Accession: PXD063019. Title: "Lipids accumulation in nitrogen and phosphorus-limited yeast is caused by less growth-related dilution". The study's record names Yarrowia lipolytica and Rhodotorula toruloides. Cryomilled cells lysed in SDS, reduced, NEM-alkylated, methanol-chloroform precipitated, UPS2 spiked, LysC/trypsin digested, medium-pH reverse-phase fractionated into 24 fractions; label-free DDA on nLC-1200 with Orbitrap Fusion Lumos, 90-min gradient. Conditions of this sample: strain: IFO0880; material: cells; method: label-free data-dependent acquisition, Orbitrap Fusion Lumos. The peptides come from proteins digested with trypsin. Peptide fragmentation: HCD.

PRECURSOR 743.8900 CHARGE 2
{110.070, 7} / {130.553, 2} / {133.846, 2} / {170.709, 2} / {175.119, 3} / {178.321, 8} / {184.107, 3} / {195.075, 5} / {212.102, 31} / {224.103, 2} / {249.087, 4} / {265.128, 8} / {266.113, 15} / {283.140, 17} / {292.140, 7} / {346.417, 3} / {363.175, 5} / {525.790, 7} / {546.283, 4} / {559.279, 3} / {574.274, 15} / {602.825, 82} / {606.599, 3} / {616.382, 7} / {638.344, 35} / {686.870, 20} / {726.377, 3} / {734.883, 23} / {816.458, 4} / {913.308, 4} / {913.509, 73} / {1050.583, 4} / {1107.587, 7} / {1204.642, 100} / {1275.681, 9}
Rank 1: NPAPGHPAEGSLAIR, 99%
Modifications: none; Molecular formula: C64H103N21O20; Backbone bonds with an ion: 9 of 14; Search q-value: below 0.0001; Residues whose order the peaks leave open: A8-E9, G10-I14
Fragment annotation: 175.119 is y1; 616.382 is y6; 816.458 is y8; 913.509 is y9; 525.790 is y10^2; 1107.587 is y11; 1204.642 is y12; 602.825 is y12^2; 1275.681 is y13; 638.344 is y13^2; 686.870 is y14^2; 212.102 is b2; 283.140 is b3; 574.274 is b6; 195.075 is b2-NH3; 265.128 is b3-H2O; 266.113 is b3-NH3; 363.175 is b8-NH3^2; 184.107 is a2; 546.283 is a6; 734.883 is prec-H2O^2; 292.140 is int. PGH; 110.070 is imm. H